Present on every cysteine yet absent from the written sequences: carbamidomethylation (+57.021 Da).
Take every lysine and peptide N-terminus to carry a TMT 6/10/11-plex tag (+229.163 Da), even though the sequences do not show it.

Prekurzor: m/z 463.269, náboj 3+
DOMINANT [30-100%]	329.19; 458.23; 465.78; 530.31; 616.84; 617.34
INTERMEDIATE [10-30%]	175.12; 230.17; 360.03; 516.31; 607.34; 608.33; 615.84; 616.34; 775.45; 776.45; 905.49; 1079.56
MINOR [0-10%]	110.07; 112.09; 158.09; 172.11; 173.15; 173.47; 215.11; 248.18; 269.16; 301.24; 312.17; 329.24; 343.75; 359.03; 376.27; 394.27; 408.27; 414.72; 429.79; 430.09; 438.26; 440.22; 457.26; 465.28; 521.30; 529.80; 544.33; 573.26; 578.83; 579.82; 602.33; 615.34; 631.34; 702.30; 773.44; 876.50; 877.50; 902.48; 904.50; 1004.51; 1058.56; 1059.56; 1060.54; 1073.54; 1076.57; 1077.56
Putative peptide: VKEDEPGR
Confidence: 99%
Modified residues: only the fixed ones
Molecular formula: C54[13C]8H104N14[15N]2O19
Cleavages seen: 7 of 7
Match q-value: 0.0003
Protein match: NAD-specific glutamate dehydrogenase (CTHT_0027020, G0S6V6)
Position in protein: 65-72
Observed mass: 1386.785 Da
Order taken from the database: none
Annotation:
| m/z | ion |
|---|---|
| 112.09 | imm. R-NH3 |
| 158.09 | y1-NH3 |
| 175.12 | y1 |
| 215.11 | y2-NH3 |
| 230.17 | cleaved tag |
| 301.24 | a1 |
| 312.17 | y3-NH3 |
| 329.19 | y3 |
| 329.24 | b1 |
| 343.75 | b2²⁺ |
| 408.27 | b3²⁺ |
| 440.22 | y4-H2O |
| 457.26 | prec-H2O³⁺ |
| 458.23 | y4 |
| 465.78 | b4²⁺ |
| 521.30 | b5-H2O²⁺ |
| 530.31 | b5²⁺ |
| 573.26 | y5 |
| 578.83 | b6²⁺ |
| 602.33 | internal-KED |
| 607.34 | b7²⁺ |
| 702.30 | y6 |
| 1059.56 | y7 |

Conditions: Source species: Thermochaetoides thermophila. Conditions of this sample: strain: CGMCC 3.17990; material: mycelium; medium: CCM medium; time: 3 days growth; temperature: 30, 50 and 55 °C mixed in one TMT set; fraction: 6. Protein digestion was performed with trypsin. Mass spectrometer: Q Exactive Plus. Fragmentation method: HCD.